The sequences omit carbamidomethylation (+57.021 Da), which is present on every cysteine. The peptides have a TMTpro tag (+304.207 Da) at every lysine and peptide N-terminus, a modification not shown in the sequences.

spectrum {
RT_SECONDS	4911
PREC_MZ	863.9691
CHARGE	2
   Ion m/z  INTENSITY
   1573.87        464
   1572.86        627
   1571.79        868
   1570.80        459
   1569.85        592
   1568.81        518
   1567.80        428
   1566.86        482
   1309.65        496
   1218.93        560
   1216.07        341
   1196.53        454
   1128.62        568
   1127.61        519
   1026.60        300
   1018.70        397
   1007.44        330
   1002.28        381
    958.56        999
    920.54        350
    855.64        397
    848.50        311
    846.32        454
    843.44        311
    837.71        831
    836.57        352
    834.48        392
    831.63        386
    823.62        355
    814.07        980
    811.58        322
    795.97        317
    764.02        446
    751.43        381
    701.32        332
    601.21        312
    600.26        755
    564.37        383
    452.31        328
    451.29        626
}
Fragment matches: 600.26 y5, 1127.61 b7, 701.32 y6, 601.21 y5 isotope, 1026.60 b6
Assignment: NLSFFLTPPCAR
How sure: very likely, 90%
Calculated mass: 1725.9197 Da | Error: +2.3 ppm | Bonds covered: 2 of 11 | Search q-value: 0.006 | Taxon: Homo sapiens | Precursor neutral mass: 1725.924 Da | Residues whose order the peaks leave open: N1-L6, P8-R12

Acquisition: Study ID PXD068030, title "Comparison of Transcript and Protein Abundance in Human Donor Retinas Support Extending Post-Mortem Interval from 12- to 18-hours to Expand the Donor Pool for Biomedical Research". Source organism: Homo sapiens. Sample conditions: material: retina (macular punch inferior to fovea); mixed in multiplex: post-mortem interval 12 h and 18 h, 7 donors; fraction: high pH fraction 35% acetonitrile. Proteins were cut into peptides with trypsin. Fragmentation: CID; instrument: Orbitrap Eclipse. Fragment m/z values are accurate only to about 0.5.